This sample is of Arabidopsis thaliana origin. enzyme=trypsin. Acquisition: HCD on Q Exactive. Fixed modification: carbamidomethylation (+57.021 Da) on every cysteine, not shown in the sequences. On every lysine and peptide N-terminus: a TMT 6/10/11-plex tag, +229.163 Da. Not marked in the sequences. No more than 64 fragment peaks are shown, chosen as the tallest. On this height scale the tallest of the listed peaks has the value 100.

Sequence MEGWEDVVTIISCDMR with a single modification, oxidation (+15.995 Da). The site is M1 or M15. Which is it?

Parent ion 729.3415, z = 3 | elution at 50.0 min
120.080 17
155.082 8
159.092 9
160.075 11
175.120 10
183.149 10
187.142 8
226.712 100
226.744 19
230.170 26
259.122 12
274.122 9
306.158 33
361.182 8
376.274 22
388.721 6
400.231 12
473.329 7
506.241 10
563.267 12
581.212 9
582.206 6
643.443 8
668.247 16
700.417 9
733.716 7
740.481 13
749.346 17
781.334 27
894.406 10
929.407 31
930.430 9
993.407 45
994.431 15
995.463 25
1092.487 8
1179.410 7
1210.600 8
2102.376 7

Assigned site M1: M[Oxidation]EGWEDVVTIISCDMR. There is a fit between y2 at 306.158, y6 at 781.334 and b6 at 993.407 and M1, and none between y2 at 306.158, y6 at 781.334 and b6 at 993.407 and M15.

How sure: 0.99
Annotated peaks:
b6	993.41
y2	306.16
b6-CH4SO	929.41
y6	781.33
cleaved tag	230.17
y8	995.46
b4	749.35
y5	668.25
b3	563.27
b2	506.24
y7	894.41
y1	175.12
W immonium	159.09
y4	581.21
b7	1092.49
y4 isotope	582.21